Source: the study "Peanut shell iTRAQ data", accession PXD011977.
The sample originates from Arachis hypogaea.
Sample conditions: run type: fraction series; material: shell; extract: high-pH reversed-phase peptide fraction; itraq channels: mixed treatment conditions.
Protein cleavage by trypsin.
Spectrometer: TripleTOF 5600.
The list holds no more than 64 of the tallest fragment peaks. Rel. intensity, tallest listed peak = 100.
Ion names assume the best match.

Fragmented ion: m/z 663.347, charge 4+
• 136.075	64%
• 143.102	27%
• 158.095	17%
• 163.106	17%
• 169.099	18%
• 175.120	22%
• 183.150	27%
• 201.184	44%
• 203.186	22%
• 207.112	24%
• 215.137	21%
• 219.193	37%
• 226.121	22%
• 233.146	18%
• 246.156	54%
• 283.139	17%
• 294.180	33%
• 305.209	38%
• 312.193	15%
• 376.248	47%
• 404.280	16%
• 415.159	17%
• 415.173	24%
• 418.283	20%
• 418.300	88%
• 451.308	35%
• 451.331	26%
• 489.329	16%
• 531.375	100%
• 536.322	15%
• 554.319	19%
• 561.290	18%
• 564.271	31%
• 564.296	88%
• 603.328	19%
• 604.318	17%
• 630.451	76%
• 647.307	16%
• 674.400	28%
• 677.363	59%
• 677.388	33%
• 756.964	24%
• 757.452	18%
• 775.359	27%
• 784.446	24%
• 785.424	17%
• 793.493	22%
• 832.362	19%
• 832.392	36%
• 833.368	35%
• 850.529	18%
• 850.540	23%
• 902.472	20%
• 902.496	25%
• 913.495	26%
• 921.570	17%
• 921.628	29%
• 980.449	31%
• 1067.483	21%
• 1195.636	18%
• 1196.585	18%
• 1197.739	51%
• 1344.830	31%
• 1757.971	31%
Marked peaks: 175.120 = y1 +R, 536.322 = y4 +FTI, 784.446 = y6 +FT, 913.495 = y7 +E, 1195.636 = y10 +PGQ, 564.296 = b3 +[iTRAQ8plex]-SGD, 677.388 = b4 +L, 902.496 = b6 +PQ, 158.095 = y1-NH3
Shortlist:
#1 [iTRAQ8plex]-SGDLPQPITLEPGQEFTFTIR	90%
Mods: an iTRAQ 8-plex tag on the N-terminus
Monoisotopic mass: 2649.3957 Da
Matched intensity: 14%
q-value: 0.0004
Source protein: Pyruvate kinase (DS421_19g676130, A0A6B9VHT6)
Residues whose order the peaks leave open: S1-D3, P5-Q6, P7-E11, P12-Q14, F16-T17, F18-I20